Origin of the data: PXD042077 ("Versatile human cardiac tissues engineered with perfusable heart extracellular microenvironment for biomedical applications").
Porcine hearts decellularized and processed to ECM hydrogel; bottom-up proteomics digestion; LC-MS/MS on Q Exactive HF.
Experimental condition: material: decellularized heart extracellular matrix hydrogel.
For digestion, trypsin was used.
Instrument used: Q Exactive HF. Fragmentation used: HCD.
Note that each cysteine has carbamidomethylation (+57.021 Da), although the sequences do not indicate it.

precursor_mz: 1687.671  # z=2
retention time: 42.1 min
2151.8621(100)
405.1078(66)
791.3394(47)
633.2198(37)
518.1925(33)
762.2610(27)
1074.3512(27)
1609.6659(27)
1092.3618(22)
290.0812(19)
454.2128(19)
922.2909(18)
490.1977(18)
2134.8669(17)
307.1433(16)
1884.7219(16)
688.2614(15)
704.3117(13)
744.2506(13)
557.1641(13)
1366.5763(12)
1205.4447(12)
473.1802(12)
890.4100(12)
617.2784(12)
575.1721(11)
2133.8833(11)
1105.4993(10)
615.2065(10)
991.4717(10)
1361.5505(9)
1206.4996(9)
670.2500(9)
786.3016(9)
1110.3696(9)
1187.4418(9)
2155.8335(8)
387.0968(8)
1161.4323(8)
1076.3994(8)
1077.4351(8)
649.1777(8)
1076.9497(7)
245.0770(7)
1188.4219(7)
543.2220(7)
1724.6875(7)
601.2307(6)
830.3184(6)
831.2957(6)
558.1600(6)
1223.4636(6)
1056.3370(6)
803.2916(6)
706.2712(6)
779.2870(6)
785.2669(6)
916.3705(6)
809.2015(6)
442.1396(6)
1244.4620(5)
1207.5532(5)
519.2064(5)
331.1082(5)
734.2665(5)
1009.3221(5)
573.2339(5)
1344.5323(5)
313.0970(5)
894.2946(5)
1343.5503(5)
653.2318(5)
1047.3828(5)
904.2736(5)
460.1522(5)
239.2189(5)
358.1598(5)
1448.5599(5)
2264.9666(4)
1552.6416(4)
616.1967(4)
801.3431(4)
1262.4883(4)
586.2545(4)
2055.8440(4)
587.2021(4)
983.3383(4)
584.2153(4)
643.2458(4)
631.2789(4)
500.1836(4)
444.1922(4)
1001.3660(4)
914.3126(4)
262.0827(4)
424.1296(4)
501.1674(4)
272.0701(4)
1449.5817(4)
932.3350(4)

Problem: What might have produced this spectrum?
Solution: CEDIDECSTIPGICDGGECTNTVSSYFCK (very strong, 99%)

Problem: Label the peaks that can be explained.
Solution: 2151.8621: y19 | 405.1078: b3 | 791.3394: y6 | 633.2198: b5 | 518.1925: b4 | 762.2610: b6 | 1609.6659: y14 | 1092.3618: b9-H2O | 290.0812: b2 | 454.2128: y3 | 922.2909: b7 | 490.1977: a4 | 2134.8669: y19-NH3 | 307.1433: y2 | 1884.7219: y16 | 704.3117: y5 | 744.2506: b6-H2O | 1366.5763: y11 | 1205.4447: b10-H2O | 890.4100: y7 | 617.2784: y4 | 2133.8833: y19-H2O | 1105.4993: y9 | 615.2065: b5-H2O | 1110.3696: b9 | 387.0968: b3-H2O | 245.0770: ED internal | 543.2220: PGICD internal | 1724.6875: y15 | 1223.4636: b10 | 734.2665: a6 | 1009.3221: b8 | 894.2946: a7 | 904.2736: b7-H2O | 358.1598: EDI internal | 2264.9666: y20 | 1552.6416: y13 | 500.1836: b4-H2O | 262.0827: a2 | 272.0701: b2-H2O

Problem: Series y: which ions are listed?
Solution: y2, y3, y4, y5, y6, y7, y9, y11, y13, y14, y15, y16, y19 and y20.